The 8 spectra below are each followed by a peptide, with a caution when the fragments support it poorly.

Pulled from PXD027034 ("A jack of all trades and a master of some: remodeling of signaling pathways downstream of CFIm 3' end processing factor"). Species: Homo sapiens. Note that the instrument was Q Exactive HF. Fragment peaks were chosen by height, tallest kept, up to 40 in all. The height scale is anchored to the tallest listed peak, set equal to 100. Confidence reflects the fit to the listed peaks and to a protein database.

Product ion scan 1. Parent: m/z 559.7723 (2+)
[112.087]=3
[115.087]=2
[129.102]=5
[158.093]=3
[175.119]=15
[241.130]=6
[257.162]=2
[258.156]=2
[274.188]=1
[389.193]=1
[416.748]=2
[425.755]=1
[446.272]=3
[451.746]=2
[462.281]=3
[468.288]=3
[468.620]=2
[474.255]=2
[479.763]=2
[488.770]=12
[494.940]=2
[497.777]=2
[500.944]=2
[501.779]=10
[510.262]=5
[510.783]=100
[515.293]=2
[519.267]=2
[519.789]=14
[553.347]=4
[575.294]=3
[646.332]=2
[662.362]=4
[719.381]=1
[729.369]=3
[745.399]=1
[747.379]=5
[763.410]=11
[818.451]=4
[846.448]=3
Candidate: TRTFS[+79.9663]ATVR [95%]
Modifications: phosphorylation on S5; Formula: C44H76N15O17P
Fragment ions: 112.087: imm R-NH3, 158.093: y1-NH3, 175.119: y1, 241.130: b2-NH3, 257.162: y2-NH3, 258.156: b2, 274.188: y2, 446.272: y4, 510.783: precursor-H3PO4++, 515.293: y5-H3PO4, 575.294: b5-H3PO4, 646.332: b6-H3PO4, 662.362: y6-H3PO4, 747.379: b7-H3PO4, 763.410: y7-H3PO4, 846.448: b8-H3PO4

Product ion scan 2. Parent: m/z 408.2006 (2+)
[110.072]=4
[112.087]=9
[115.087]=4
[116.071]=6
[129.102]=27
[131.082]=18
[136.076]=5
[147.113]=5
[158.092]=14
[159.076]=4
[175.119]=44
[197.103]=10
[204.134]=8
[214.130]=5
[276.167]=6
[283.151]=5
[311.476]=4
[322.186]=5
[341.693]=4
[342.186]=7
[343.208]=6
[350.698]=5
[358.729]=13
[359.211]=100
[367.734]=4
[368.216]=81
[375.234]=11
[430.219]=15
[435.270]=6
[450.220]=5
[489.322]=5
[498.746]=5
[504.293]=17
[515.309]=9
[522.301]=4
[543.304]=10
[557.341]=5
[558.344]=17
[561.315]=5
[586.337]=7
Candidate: no reliable match

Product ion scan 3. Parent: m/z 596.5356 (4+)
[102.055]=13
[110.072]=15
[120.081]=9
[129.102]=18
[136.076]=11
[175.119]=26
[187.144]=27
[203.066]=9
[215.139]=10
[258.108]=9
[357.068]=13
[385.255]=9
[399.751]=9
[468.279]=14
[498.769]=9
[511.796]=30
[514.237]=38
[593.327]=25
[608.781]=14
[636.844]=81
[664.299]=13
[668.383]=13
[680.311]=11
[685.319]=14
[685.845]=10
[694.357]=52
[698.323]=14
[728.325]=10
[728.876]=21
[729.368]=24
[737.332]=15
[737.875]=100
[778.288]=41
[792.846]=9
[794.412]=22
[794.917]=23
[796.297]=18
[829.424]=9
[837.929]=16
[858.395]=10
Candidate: NSRSS[+79.9663]PSLSDSYSHLSGRPIR [60%] / NSRS[+79.9663]SPSLSDSYSHLSGRPIR [20%] / NS[+79.9663]RSSPSLSDSYSHLSGRPIR [20%]
Fragment ions, taking the likeliest candidate: 110.072: imm H, 136.076: imm Y, 175.119: y1, 203.066: int SD, 385.255: y3, 399.751: y7++, 468.279: y8++, 511.796: y9++, 514.237: b5-H3PO4, 593.327: y10++, 636.844: y11++, 668.383: y6-NH3, 685.845: y12-NH3++, 694.357: y12++, 698.323: b7-H3PO4, 737.875: y13++, 778.288: b7-H2O, 794.412: y14++, 794.917: y14++ isotope, 796.297: b7, 829.424: y15-NH3++, 837.929: y15++

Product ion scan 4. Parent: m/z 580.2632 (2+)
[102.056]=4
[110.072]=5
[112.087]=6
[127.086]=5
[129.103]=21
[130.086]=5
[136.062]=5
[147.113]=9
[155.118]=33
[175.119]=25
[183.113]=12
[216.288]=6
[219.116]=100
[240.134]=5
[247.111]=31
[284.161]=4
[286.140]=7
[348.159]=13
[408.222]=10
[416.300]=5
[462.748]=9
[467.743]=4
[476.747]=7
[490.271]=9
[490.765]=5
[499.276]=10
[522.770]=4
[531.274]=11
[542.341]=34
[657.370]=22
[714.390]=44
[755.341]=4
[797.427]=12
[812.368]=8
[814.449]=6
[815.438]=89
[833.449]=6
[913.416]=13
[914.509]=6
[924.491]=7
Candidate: not identified

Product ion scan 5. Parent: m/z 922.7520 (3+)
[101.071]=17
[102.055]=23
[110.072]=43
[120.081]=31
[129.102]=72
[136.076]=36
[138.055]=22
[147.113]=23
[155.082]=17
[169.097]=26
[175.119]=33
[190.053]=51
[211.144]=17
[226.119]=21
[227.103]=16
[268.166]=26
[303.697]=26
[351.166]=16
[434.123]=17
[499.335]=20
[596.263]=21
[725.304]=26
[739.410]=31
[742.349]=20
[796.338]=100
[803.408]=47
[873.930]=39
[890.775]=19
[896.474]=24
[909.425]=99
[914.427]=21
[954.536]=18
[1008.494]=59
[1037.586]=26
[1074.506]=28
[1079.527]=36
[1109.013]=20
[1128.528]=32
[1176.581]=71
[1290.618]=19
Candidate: IGPPSS[+79.9663]PSATDKEENPAVLAENC[+57.0215]FR [90%]
Modifications: phosphorylation on S6 and carbamidomethylation on C23; Formula: C114H181N32O44PS
Fragment ions: 102.055: imm E, 120.081: imm F, 155.082: int GP, 169.097: int PA, 175.119: y1, 268.166: b3, 596.263: y4, 725.304: y5, 796.338: y6, 909.425: y7, 1008.494: y8, 1074.506: y19++, 1079.527: y9, 1109.013: y20-H3PO4++, 1176.581: y10, 1290.618: y11

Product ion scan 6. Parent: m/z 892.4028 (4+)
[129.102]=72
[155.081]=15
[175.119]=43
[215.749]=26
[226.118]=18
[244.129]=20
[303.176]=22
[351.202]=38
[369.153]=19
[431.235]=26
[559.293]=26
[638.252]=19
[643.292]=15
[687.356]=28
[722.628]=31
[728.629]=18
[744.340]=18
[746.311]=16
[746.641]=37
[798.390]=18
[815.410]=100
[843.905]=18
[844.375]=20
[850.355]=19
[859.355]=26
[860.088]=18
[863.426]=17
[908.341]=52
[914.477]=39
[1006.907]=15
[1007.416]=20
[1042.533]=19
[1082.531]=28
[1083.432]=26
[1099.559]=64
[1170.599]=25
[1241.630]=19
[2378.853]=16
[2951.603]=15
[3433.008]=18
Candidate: no confident match

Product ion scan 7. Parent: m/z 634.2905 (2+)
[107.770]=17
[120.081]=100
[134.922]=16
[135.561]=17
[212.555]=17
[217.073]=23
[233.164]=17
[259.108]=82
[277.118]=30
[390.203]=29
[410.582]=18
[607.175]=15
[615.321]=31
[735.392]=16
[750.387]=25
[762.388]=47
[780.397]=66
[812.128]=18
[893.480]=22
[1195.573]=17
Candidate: unassigned

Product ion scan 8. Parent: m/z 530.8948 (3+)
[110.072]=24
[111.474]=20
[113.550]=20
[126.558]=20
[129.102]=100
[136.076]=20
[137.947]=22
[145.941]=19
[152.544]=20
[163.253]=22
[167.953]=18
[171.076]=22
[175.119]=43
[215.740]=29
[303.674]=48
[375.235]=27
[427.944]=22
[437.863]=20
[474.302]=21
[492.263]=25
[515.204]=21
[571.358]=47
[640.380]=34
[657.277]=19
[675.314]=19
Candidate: unidentified